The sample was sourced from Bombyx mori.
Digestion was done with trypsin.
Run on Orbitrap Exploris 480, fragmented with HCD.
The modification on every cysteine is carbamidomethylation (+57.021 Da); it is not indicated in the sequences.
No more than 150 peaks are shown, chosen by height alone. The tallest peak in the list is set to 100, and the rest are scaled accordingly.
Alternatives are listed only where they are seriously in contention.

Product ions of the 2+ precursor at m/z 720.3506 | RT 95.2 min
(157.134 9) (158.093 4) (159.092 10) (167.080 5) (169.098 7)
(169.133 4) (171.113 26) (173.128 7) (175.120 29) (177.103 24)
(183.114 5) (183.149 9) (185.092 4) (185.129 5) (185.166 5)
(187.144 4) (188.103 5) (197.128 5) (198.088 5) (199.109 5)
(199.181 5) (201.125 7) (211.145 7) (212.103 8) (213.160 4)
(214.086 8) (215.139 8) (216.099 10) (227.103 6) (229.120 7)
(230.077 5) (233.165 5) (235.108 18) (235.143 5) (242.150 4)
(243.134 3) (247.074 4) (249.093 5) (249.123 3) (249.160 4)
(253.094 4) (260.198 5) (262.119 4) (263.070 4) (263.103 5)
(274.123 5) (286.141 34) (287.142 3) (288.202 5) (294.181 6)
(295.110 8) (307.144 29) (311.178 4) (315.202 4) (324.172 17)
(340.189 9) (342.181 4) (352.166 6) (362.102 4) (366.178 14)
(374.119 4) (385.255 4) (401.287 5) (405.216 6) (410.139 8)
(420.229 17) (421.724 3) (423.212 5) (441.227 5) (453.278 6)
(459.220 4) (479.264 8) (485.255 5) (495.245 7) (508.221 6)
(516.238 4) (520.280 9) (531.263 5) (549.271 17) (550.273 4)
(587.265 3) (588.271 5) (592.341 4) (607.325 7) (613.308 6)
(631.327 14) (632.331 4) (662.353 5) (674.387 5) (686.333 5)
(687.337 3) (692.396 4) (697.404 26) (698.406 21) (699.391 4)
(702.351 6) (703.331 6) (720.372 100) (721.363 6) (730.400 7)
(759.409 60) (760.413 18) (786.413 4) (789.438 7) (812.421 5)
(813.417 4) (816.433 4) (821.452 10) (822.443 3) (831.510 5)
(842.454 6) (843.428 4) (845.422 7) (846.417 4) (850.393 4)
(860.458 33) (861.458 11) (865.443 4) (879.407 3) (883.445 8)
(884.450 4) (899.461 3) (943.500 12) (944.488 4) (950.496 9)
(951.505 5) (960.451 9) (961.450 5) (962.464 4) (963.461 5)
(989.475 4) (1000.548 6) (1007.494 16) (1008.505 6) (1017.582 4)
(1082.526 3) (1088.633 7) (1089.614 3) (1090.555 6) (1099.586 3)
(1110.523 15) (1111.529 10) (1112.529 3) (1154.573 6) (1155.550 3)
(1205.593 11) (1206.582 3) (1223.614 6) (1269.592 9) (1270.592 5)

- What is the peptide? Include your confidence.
  GIDFM[Oxidation]TPIELCK
Reliability: almost certain, 99%

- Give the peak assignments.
  307.14 (y2); 420.23 (y3); 549.27 (y4); 662.35 (y5); 759.41 (y6); 860.46 (y7); 1007.49 (y8); 1154.57 (y9); 1269.59 (y10); 171.11 (b2); 286.14 (b3); 531.26 (y4-H2O); 842.45 (y7-H2O); 843.43 (y7-NH3); 421.72 (y7-H2O++); 943.50 (y8-CH4SO); 989.48 (y8-H2O); 495.25 (y8-H2O++); 1205.59 (y10-CH4SO); 340.19 (internal PIE); 410.14 (internal DFM[Oxidation]); 613.31 (internal PIELC); 287.14 (b3 13C); 550.27 (y4 13C); 760.41 (y6 13C); 861.46 (y7 13C); 1008.51 (y8 13C); 1270.59 (y10 13C)

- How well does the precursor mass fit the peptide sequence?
  With a calculated m/z of 720.3491, the error comes to +2.1 ppm.

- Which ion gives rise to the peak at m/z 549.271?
  At m/z 549.271: y4, corresponding to the last 4 residues (ELCK), charge 1+.